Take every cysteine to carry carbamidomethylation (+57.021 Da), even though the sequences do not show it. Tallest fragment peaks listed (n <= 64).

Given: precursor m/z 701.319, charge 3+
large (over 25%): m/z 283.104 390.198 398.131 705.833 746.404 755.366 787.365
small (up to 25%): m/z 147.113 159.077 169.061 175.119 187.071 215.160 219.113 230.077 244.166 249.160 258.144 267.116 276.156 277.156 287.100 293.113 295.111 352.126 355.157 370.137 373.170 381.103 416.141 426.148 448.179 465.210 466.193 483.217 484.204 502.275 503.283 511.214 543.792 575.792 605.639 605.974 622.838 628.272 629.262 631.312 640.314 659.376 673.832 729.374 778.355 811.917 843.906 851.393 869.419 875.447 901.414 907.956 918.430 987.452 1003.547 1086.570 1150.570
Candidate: EGNDLYMEM(+15.99)KESGVINEK (prob. 99%)
Calculated monoisotopic mass: 2100.9344 Da
Intensity explained: 75%
Precursor neutral mass: 2100.935 Da
Ion assignments: y1 (147.11), a2 (159.08), b2-H2O (169.06), b2 (187.07), int(ND) (230.08), int(LY-CO) (249.16), y2-H2O (258.14), int(YM-CO) (267.12), y2 (276.16), int(LY) (277.16), b3-H2O (283.10), int(GND) (287.10), int(YM) (295.11), y3-NH3 (373.17), y3 (390.20), b4-H2O (398.13), b4 (416.14), y9 2+ (502.28), y4 (503.28), b5-H2O (511.21), y10-CH4SO 2+ (543.79), y10 2+ (575.79), y11-H2O 2+ (631.31), y11 2+ (640.31), y6 (659.38), y12-CH4SO 2+ (673.83), y12 2+ (705.83), y7-NH3 (729.37), y7 (746.40), y13-CH4SO 2+ (755.37), y13-H2O 2+ (778.36), y13 2+ (787.37), y14 2+ (843.91), y15-CH4SO 2+ (869.42), y8 (875.45), y15 2+ (901.41), y9 (1003.55), y10 (1150.57)

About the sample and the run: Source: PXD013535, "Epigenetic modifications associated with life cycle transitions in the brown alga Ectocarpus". This sample is of Ectocarpus siliculosus origin. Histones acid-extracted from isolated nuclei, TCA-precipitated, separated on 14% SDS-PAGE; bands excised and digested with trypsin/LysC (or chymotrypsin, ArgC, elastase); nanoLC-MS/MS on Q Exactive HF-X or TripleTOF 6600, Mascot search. The peptides come from proteins digested with trypsin. Fragmentation by HCD; spectra measured on Q Exactive HF-X.